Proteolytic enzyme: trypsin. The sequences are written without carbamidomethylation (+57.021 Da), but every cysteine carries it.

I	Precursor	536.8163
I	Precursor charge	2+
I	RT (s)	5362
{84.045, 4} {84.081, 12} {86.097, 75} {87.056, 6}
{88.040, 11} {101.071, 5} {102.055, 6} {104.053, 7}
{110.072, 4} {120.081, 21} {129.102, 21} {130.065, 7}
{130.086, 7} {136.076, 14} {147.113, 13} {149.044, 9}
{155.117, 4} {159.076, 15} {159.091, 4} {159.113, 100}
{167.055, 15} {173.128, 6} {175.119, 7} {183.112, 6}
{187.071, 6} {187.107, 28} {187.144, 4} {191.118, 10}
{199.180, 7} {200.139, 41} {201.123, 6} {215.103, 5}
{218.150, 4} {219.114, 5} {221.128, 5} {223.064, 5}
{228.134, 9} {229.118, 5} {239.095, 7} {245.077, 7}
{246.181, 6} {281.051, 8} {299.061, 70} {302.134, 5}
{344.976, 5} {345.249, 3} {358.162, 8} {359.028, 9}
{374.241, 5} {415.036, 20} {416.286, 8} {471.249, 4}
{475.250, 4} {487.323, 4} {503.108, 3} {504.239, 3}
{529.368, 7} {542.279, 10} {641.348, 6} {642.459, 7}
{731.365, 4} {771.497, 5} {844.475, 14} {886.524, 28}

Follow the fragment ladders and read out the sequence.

With m/z 536.8163 and charge 2+, the precursor has a neutral mass of 1071.618 Da.

With water plus a proton (19.018) as the starting point, the y ladder from the C-terminus reads:
y1 147.113: +128.095 = K
y2 246.181: +99.068 = V
y3 345.249: +99.068 = V
y4 416.286: +71.037 = A
y5 529.368: +113.082 = L/I
y6 642.459: +113.091 = L/I
y7 771.497: +129.038 = E
y8 886.524: +115.027 = D
The last y ion falls 186.10 short of MH+, which corresponds to a gap that could be S + V

b series | from N-terminus | start H+ (1.007):
b2 187.107: +186.100 = a gap that could be S + V
b3 302.134: +115.027 = D

That gives {186.100}DELLAVVK; these steps do not settle the rest. L stands for leucine or isoleucine, which have the same mass.

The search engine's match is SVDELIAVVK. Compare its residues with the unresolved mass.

186.100 = SV (calculated 186.100)
Total: 1071.618 Da calculated, 1071.618 Da from the precursor.

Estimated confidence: 99%
Identified fragments: immonium E-H2O (84.045) | immonium K-NH3 (84.081) | immonium L/I (86.097) | immonium D (88.040) | immonium E (102.055) | y1-H2O (129.102) | y1-NH3 (130.086) | y1 (147.113) | a2 (159.113) | b2 (187.107) | y2 (246.181) | b3 (302.134) | y3 (345.249) | DEL internal (358.162) | y4 (416.286) | y5 (529.368) | y6 (642.459) | y7 (771.497) | y8 (886.524)